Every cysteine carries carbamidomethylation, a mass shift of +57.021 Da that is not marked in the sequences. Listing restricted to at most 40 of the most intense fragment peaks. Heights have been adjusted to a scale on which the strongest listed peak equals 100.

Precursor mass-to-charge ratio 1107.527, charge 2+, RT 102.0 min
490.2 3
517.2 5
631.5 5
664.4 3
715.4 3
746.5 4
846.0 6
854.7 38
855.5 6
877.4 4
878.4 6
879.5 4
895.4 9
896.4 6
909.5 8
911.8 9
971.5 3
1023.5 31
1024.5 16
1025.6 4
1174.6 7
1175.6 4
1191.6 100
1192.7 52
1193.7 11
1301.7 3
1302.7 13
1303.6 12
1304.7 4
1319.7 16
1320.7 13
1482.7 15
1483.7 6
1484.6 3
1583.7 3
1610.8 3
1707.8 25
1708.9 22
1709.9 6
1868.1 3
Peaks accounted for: 490.2 b5-NH3, 517.2 y5, 631.5 y6, 715.4 b7-NH3, 746.5 y7, 854.7 y15++, 877.4 b8-H2O, 878.4 b8-NH3, 879.5 b8-NH3 13C, 895.4 b8, 896.4 b8 13C, 909.5 y8, 911.8 y16++, 1023.5 y9 or b9, 1191.6 y11, 1192.7 y11 13C, 1301.7 y12-H2O, 1302.7 y12-NH3, 1303.6 y12-NH3 13C, 1319.7 y12, 1320.7 y12 13C, 1482.7 y13, 1483.7 y13 13C, 1583.7 b14, 1610.8 y14, 1707.8 y15, 1708.9 y15 13C
Top candidate: GYTANPQYQPANYDNGLSLK - firm
Molecular formula: C98H144N26O33
Theoretical neutral mass: 2213.0389 Da
Intensity explained: 85%
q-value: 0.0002
Organism: Bdellovibrio bacteriovorus
Precursor neutral mass: 2213.039 Da

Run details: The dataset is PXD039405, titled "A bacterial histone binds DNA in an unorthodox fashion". Sample details: organism: Bdellovibrio bacteriovorus; material: cells; extract: sucrose gradient top fraction (soluble cytosolic proteins); method: LTQ Orbitrap Velos, CID, 120 min stepped gradient. The enzyme used for digestion was trypsin. MS2 fragmentation method: CID. Fragment masses are of low resolution, good to about 0.5 m/z.